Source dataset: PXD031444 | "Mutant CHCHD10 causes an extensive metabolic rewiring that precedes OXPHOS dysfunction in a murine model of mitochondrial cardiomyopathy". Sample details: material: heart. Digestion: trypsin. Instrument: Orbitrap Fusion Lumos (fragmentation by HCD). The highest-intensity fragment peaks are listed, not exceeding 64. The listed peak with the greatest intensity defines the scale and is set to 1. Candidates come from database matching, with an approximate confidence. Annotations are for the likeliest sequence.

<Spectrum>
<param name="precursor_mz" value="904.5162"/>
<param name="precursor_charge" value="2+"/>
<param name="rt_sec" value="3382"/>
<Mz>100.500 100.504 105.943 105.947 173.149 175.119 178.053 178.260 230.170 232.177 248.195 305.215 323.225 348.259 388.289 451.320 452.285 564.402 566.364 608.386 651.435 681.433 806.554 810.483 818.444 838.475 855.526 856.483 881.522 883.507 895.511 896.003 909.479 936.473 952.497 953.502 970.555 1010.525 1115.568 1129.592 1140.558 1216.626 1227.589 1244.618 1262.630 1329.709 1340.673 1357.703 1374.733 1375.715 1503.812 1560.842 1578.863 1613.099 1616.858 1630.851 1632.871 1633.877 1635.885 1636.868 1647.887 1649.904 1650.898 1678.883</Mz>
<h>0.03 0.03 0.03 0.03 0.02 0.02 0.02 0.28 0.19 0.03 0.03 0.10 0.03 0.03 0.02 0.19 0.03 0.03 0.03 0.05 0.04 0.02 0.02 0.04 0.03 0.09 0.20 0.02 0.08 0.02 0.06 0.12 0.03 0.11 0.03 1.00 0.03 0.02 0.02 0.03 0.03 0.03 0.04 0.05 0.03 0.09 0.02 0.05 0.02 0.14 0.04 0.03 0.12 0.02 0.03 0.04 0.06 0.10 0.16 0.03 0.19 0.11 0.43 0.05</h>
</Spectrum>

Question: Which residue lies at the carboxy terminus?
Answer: K, that is, lysine.

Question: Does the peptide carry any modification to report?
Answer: Yes, as follows: a TMTpro tag on the N-terminus and a TMTpro tag on K10.

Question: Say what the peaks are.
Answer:
- 451.320: y_1
- 564.402: y_2
- 651.435: y_3
- 855.526: y_5
- 970.555: y_6
- 452.285: b_1
- 608.386: b_2
- 838.475: b_4
- 953.502: b_5
- 1010.525: b_6
- 1244.618: b_8
- 1357.703: b_9
- 936.473: b_5-NH3
- 1140.558: b_7-NH3
- 1227.589: b_8-NH3
- 1340.673: b_9-NH3
- 681.433: a_3
- 810.483: a_4
- 1216.626: a_8
- 1329.709: a_9
- 895.511: precursor-H2O++
- 896.003: precursor-NH3++
- 305.215: tag ion

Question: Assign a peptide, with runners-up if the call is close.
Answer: [+304.2071]-FRTEDGFSLK[+304.2071] - 99%

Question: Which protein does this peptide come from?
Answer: Antithrombin-III (Serpinc1, P32261), residues 356 to 365.

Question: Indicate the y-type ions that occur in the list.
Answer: y1, y2, y3, y5 and y6.

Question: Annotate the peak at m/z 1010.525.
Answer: The m/z 1010.525 peak is b_6, meaning the first 6 residues (FRTEDG), charge 1+.

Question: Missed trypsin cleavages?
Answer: 1, on the C-terminal side of R2.